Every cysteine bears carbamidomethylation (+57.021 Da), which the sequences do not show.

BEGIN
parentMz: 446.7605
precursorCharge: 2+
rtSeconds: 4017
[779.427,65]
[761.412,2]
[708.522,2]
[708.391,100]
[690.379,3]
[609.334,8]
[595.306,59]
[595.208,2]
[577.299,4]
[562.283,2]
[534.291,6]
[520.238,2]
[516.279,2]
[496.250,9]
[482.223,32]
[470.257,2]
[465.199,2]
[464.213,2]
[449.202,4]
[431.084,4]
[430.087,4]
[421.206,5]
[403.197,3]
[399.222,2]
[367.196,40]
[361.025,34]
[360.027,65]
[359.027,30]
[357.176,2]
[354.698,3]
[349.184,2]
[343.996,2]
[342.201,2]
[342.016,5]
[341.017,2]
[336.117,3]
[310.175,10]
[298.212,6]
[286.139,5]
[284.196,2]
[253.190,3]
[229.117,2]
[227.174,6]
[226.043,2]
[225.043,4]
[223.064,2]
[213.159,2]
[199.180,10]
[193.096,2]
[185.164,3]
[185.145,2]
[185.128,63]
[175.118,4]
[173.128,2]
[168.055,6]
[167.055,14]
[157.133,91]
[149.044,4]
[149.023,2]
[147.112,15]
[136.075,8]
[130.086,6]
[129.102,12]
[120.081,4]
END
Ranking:
1) LAILDGYK	99%
PTMs: none | Chemical formula: C42H69N9O12 | Intensity explained: 69% | Bond coverage: 7 of 7 | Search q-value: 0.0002 | Precursor neutral mass: 891.506 Da | Stretches of unproven order: none
Fragment annotation: y1 +K at 147.112; y2 +Y at 310.175; y3 +G at 367.196; y4 +D at 482.223; y5 +L at 595.306; y6 +I at 708.391; y6++ at 354.698; y7 +A at 779.427; b2 +LA at 185.128; b3 +I at 298.212; y1-H2O at 129.102; y1-NH3 at 130.086; y3-H2O at 349.184; y4-H2O at 464.213; y4-NH3 at 465.199; y5-H2O at 577.299; y6-H2O at 690.379; y7-H2O at 761.412; a2 at 157.133; internal IL-CO at 199.180; internal IL at 227.174; internal LD at 229.117; internal LDG at 286.139; internal DGY at 336.117; internal ILD at 342.201; internal ILDG at 399.222; internal LDGY at 449.202; imm(Y) at 136.075

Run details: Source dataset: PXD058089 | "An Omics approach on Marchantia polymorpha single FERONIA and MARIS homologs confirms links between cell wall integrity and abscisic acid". Sampled organism(s): Marchantia polymorpha. Sample details: run type: fraction series; material: thallus with rhizoids; pooled conditions: Tak-1, Tak-2, Mpfer-1, Mpmri-1; extract: strong cation exchange fractionation; fraction: SCX fraction 8. The sample was digested using trypsin. Fragmentation was carried out by HCD, with Q Exactive Plus as the instrument.